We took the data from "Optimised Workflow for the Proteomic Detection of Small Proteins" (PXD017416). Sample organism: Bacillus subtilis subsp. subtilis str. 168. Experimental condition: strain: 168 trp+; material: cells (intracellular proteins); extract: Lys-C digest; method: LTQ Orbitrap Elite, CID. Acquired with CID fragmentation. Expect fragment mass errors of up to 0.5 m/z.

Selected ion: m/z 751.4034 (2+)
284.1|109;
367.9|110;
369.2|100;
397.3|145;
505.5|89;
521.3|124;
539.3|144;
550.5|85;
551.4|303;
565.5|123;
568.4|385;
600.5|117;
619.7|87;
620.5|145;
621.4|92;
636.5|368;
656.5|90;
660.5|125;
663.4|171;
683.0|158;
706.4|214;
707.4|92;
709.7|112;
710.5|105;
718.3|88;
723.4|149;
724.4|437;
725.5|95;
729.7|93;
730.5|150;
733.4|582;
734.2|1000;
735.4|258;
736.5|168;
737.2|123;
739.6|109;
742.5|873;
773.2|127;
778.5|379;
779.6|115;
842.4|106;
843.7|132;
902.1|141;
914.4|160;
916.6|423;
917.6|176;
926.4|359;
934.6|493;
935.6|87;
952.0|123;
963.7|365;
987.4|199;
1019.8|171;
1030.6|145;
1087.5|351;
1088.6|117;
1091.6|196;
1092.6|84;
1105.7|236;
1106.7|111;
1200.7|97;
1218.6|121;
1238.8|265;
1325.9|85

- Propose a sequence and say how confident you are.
  VIAIGNPLGQQFSGT
Conf.: near certain

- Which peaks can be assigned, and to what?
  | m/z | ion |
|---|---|
| 397.3 | b4 |
| 521.3 | y5-18 |
| 539.3 | y5 |
| 550.5 | b6-18 |
| 551.4 | b6-17 |
| 568.4 | b6 |
| 706.4 | y7-18 |
| 724.4 | y7 |
| 725.5 | y7+i |
| 742.5 | parent-18^2 |
| 778.5 | b8 |
| 779.6 | b8+i |
| 934.6 | y9 |
| 935.6 | y9+i |
| 963.7 | b10 |
| 1030.6 | y10-18 |
| 1091.6 | b11 |
| 1092.6 | b11+i |
| 1105.7 | y11 |
| 1106.7 | y11+i |
| 1200.7 | y12-18 |
| 1218.6 | y12 |
| 1238.8 | b12 |
| 1325.9 | b13 |

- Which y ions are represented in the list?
  y5, y7, y9, y11 and y12.

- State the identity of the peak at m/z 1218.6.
  The identity of the m/z 1218.6 peak is y12: the last 12 residues (IGNPLGQQFSGT), charge 1+.

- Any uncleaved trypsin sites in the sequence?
  No missed sites.